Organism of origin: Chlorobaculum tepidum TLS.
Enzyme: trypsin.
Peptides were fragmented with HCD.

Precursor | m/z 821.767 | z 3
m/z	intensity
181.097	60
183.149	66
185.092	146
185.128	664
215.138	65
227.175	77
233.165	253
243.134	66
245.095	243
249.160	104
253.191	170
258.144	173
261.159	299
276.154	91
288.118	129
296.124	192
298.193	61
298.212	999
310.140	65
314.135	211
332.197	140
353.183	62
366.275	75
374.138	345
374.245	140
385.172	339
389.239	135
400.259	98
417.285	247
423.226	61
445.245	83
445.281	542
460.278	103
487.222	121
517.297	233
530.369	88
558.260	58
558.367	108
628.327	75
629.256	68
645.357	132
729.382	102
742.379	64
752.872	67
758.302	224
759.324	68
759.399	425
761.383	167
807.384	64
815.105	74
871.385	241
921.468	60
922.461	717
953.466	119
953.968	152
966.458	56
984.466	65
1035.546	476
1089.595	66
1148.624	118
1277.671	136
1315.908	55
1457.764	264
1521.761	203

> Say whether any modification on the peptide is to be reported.
Yes: oxidation on M11.

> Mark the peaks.
276.154,y2 +EK
389.239,y3 +L
460.278,y4 +A
517.297,y5 +G
645.357,y6 +Q
759.399,y7 +N
922.461,y8 +Y
1035.546,y9 +L
1148.624,y10 +L
1277.671,y11 +E
1521.761,y13 +PM[+15.9949]
761.383,y13++
953.466,y17++
185.128,b2 +AL
298.212,b3 +L
445.281,b4 +F
558.367,b5 +I
258.144,y2-H2O
628.327,y6-NH3
742.379,y7-NH3
1457.764,y13-CH4SO
729.382,y13-CH4SO++
752.872,y13-NH3++
921.468,y17-CH4SO++
417.285,a4
530.369,a5
185.092,PS internal
215.138,EL-CO internal
227.175,LL internal
233.165,LF-CO internal
243.134,EL internal
245.095,PM[+15.9949] internal
261.159,LF internal
288.118,SEA internal
296.124,PSE-H2O internal
314.135,PSE internal
374.138,PM[+15.9949]E internal
374.245,LLF internal
385.172,PSEA internal
445.245,FIPS internal
487.222,PM[+15.9949]EL internal
629.256,PSEAPM[+15.9949] internal
953.968,y17++ isotope

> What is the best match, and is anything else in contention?
ALLFIPSEAPM[+15.9949]ELLYNQGALEK (99%)